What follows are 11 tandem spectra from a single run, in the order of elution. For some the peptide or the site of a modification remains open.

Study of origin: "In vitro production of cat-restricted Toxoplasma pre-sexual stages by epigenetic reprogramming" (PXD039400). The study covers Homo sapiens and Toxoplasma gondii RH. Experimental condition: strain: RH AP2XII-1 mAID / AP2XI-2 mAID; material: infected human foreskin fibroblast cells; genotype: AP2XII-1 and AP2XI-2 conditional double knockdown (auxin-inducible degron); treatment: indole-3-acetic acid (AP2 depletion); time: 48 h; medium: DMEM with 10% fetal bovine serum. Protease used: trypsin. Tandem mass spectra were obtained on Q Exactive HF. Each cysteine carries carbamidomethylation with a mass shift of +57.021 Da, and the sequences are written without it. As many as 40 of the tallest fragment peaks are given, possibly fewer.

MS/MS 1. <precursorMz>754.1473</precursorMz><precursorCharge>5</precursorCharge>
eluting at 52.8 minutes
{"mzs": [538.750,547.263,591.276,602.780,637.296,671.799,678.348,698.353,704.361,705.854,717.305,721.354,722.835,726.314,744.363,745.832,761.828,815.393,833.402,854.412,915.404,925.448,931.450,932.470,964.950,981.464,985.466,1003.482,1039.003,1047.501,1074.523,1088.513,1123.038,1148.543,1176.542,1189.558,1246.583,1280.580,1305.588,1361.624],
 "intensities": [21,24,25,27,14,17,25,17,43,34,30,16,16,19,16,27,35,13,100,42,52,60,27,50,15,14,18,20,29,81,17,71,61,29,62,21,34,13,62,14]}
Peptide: GRPAGDGAHADAQCSAPAAGSPVQKEEDEQTPEFSAK
Assignment confidence: 0.90
Precursor mass error: +2.0 ppm
Bond coverage: 11 of 36
Ions assigned: 833.402 = y14^2+, 1123.038 = y21^2+, 761.828 = b16^2+, 717.305 = b15-H2O^2+, 1039.003 = y19^2+, 602.780 = b13^2+, 931.450 = y16^2+, 678.348 = y6, 538.750 = b12^2+, 1003.482 = y18^2+, 726.314 = b15^2+, 1074.523 = y20^2+, 1280.580 = y11
Likely also present: AEEEDVELEESAR, charge 2, m/z 753.34; its peaks: 591.276 = y5, 704.361 = y6, 915.404 = b8, 932.470 = y8, 1047.501 = y9, 1176.542 = y10, 1305.588 = y11

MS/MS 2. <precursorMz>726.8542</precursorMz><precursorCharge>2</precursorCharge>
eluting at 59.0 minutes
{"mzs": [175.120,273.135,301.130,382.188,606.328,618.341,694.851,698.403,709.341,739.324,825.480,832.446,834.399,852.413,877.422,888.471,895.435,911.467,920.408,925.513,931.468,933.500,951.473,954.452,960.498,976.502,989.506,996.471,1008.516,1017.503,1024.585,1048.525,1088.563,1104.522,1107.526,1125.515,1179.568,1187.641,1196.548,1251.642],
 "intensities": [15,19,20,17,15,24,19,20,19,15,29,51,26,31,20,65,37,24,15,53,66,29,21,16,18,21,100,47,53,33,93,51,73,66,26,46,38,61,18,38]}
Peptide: HYVTGM(ox)ILEM(ox)AR
Assignment confidence: 0.90
Precursor mass error: +2.6 ppm
Bond coverage: 4 of 11
Ions assigned: 989.506 = y9-CH4SO, 931.468 = b8, 1251.642 = y11-CH4SO, 895.435 = y7, 301.130 = b2, 877.422 = y7-H2O, 273.135 = a2, 694.851 = prec-CH4SO^2+, 382.188 = b3-H2O, 175.120 = y1

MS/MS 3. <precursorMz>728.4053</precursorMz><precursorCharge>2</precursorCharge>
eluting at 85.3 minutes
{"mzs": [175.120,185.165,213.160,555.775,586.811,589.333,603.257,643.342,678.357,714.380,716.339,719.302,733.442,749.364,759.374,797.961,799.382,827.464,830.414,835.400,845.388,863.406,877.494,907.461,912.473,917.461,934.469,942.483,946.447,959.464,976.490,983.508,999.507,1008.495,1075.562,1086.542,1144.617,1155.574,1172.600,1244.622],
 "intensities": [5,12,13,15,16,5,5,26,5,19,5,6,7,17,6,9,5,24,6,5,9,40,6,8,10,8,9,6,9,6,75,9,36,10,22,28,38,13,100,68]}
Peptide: VIAPVLNCSQLNK
Assignment confidence: 0.99
Precursor mass error: +3.1 ppm
Bond coverage: 7 of 12
Ions assigned: 976.490 = y8, 863.406 = y7, 1075.562 = y9, 749.364 = y6, 586.811 = y10^2+, 213.160 = b2, 185.165 = a2, 845.388 = y7-H2O, 959.464 = y8-NH3, 589.333 = y5

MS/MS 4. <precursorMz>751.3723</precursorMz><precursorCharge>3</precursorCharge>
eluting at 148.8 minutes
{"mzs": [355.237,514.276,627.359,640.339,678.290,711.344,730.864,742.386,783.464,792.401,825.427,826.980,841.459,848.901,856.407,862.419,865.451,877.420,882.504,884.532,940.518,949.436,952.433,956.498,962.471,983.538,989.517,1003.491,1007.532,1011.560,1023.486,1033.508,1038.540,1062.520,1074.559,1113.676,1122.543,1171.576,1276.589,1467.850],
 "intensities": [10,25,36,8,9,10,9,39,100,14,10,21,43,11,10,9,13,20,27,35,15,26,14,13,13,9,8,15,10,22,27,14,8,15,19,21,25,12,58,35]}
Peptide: EAADTNPPATLCAVVDLPQNR
Assignment confidence: 0.90
Precursor mass error: +2.1 ppm
Bond coverage: 7 of 20
Ions assigned: 841.459 = y7, 742.386 = y6, 627.359 = y5, 514.276 = y4, 1011.560 = y9, 940.518 = y8, 1171.576 = y10

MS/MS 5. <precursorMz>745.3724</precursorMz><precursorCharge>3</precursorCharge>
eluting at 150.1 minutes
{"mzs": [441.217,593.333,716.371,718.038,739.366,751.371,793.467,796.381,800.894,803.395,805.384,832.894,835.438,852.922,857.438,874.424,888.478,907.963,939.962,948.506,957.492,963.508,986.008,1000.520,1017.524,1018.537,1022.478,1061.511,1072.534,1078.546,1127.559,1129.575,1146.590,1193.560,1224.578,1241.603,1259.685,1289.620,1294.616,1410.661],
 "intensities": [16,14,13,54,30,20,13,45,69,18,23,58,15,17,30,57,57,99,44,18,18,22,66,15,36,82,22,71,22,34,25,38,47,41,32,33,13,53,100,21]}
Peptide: QAGVTLPRPLDGDECIAFM(ox)K
Assignment confidence: 0.60
Competing matches: something unlisted, 0.40
Ions assigned: 907.963 = y16-CH4SO^2+, 800.894 = y14-CH4SO^2+, 832.894 = y14^2+, 796.381 = b15-H2O^2+, 939.962 = y16^2+, 739.366 = prec-H2O^3+, 805.384 = b15^2+, 852.922 = b16-H2O^2+, 441.217 = y3, 716.371 = b14-H2O^2+

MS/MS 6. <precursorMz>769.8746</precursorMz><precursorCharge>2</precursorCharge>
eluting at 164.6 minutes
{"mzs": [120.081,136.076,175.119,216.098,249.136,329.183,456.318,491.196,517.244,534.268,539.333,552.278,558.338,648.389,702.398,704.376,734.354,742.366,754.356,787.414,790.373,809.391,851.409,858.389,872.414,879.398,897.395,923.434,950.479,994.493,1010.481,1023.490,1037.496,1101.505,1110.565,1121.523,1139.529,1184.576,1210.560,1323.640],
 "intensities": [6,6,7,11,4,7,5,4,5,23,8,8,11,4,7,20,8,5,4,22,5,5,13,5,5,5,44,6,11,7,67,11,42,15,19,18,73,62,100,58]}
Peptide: SQLAELESEFETR
Assignment confidence: 0.99
Precursor mass error: +5.6 ppm
Bond coverage: 7 of 12
Ions assigned: 1210.560 = y10, 1139.529 = y9, 1010.481 = y8, 1323.640 = y11, 897.395 = y7, 534.268 = y4-H2O, 1121.523 = y9-H2O, 216.098 = b2, 552.278 = y4, 175.119 = y1, 329.183 = b3, 120.081 = immonium F, 754.356 = b7-NH3

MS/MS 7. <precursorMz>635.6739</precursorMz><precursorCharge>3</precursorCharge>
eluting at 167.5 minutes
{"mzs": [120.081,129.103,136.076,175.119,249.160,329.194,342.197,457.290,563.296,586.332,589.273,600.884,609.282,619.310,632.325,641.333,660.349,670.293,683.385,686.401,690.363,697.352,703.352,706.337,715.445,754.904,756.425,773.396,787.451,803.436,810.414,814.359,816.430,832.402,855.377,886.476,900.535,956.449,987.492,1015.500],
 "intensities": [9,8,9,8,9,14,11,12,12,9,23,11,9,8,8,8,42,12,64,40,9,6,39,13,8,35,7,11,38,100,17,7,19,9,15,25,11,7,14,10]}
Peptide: VAEPPLTCHITPPFLGR
Assignment confidence: 0.90
Precursor mass error: +1.1 ppm
Bond coverage: 6 of 16
Ions assigned: 803.436 = y14^2+, 686.401 = y6, 787.451 = y7, 754.904 = y13^2+, 706.337 = int(PPLTCH), 900.535 = y8, 609.282 = int(PLTCH), 120.081 = immonium F, 175.119 = y1, 641.333 = y11-NH3^2+

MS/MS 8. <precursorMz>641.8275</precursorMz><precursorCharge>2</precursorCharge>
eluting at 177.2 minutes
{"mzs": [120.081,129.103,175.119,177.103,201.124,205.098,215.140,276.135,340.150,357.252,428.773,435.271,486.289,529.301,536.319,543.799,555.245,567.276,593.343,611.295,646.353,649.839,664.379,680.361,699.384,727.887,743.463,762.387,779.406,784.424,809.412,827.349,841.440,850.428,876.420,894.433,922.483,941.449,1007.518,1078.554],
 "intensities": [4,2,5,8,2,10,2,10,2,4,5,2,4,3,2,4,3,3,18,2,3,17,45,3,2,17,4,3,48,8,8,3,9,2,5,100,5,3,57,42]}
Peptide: GFALDDAGTIFR
Assignment confidence: 0.99
Precursor mass error: +4.0 ppm
Bond coverage: 9 of 11
Ions assigned: 894.433 = y8, 1007.518 = y9, 779.406 = y7, 664.379 = y6, 1078.554 = y10, 593.343 = y5, 276.135 = b3, 205.098 = b2, 177.103 = a2, 876.420 = y8-H2O, 175.119 = y1, 120.081 = immonium F, 762.387 = y7-NH3, 536.319 = y4, 215.140 = int(TI), 435.271 = y3

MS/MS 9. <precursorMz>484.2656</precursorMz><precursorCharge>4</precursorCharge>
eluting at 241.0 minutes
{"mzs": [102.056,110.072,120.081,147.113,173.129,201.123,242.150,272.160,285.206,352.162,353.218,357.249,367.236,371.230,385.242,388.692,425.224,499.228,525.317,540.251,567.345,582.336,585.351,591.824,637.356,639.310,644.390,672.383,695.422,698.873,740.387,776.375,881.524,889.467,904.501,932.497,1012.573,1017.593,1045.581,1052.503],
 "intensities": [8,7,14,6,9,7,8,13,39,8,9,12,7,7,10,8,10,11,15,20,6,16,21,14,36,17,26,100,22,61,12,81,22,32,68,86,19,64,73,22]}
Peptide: LSLRPAFPYIHVDFMK
Assignment confidence: 0.99
Precursor mass error: +2.5 ppm
Bond coverage: 8 of 15
Ions assigned: 776.375 = y6, 1045.581 = b9, 1017.593 = a9, 889.467 = y7, 1052.503 = y8, 540.251 = y4, 639.310 = y5, 120.081 = immonium F, 499.228 = int(HVDF), 425.224 = y3, 173.129 = a2, 352.162 = int(HVD), 388.692 = y6^2+, 110.072 = immonium H, 201.123 = b2, 147.113 = y1

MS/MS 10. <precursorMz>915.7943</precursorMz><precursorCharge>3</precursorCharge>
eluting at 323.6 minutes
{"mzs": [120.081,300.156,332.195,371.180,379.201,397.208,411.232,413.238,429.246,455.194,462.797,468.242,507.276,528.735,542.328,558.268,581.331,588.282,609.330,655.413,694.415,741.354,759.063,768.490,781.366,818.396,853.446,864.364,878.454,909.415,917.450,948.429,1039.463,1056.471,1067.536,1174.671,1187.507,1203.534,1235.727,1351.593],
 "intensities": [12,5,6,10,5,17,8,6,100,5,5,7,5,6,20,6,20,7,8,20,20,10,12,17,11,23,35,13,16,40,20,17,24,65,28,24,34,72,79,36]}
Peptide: QLHQQGGCFFFCPLADALLIPNAK
Assignment confidence: 0.90
Precursor mass error: +1.6 ppm
Bond coverage: 10 of 23
Ions assigned: 429.246 = y4, 1235.727 = y12, 1203.534 = b10, 1056.471 = b9, 909.415 = b8, 542.328 = y5, 655.413 = y6, 581.331 = int(PLADAL), 397.208 = int(PLAD), 768.490 = y7, 120.081 = immonium F, 411.232 = y4-H2O, 468.242 = int(PLADA), 413.238 = int(DALL), 528.735 = b9^2+, 332.195 = y3, 507.276 = b4, 300.156 = int(LAD)

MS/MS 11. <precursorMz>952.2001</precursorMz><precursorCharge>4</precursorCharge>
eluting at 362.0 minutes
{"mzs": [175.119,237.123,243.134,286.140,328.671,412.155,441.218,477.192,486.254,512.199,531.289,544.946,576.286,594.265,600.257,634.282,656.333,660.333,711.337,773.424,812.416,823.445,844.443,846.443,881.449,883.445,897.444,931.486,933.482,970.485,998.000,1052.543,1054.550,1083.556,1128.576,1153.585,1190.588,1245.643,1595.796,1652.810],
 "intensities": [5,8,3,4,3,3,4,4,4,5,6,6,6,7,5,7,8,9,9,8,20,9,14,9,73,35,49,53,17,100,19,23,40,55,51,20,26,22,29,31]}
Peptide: TYM(ox)SDGTCVDAVLAAMLEHEGNDLLISAGVHCLAR
Assignment confidence: 0.90
Precursor mass error: +3.5 ppm
Bond coverage: 11 of 34
Ions assigned: 970.485 = y9, 1083.556 = y10, 931.486 = y17^2+, 883.445 = y8, 1052.543 = y19^2+, 1245.643 = y23^2+, 812.416 = y7, 1153.585 = y21^2+, 656.333 = y5, 237.123 = a2, 175.119 = y1, 286.140 = int(VDA), 412.155 = b3, 328.671 = y5^2+, 243.134 = int(LE)